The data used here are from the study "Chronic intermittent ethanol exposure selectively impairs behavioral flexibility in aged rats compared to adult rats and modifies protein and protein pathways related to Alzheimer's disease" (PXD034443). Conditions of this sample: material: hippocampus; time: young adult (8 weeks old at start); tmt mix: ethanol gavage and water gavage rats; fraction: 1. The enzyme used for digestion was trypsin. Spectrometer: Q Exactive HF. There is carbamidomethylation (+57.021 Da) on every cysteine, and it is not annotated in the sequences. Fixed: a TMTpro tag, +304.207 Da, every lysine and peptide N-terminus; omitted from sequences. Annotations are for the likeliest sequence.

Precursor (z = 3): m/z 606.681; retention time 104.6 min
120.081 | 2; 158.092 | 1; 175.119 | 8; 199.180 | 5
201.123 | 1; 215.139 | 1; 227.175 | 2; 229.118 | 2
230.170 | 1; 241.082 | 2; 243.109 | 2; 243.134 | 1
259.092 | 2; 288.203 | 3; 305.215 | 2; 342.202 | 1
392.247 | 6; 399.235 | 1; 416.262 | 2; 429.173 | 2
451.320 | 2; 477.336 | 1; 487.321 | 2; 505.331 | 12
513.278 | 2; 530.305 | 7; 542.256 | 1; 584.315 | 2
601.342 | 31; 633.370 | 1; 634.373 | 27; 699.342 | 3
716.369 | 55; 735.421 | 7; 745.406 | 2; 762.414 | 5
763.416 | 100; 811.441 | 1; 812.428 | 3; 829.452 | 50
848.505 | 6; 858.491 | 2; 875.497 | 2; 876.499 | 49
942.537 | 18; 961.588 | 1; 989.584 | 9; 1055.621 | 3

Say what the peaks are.
b4 (763.416) | y6 (716.369) | y7 (829.452) | b5 (876.499) | y5 (601.342) | b3 (634.373) | y8 (942.537) | b2 (505.331) | b6 (989.584) | y1 (175.119) | a4 (735.421) | y4 (530.305) | b1 (392.247) | a5 (848.505) | int LL-CO (199.180) | y6-NH3 (699.342) | y2 (288.203) | y7-NH3 (812.428) | y9 (1055.621) | int LL (227.175) | y3 (416.262) | int EE (259.092) | b5-H2O (858.491) | int EE-H2O (241.082) | int LD (229.118) | y4-NH3 (513.278) | y5-NH3 (584.315) | b4-H2O (745.406) | int NQ (243.109) | b2-H2O (487.321) | int DANQ (429.173) | intact tag (305.215) | y1-NH3 (158.092) | a2 (477.336) | y7-H2O (811.441) | int LD-CO (201.123) | int LE (243.134) | y3-NH3 (399.235) | int LLD (342.202) | int LE-CO (215.139) | a6 (961.588)

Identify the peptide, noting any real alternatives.
SLEELLLDANQLR [0.99]

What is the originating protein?
Scribble planar cell polarity protein (Scrib, A0ABK0LKA1), residues 37 to 49; number of other genes with the same peptide: 2.

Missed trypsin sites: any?
No missed sites.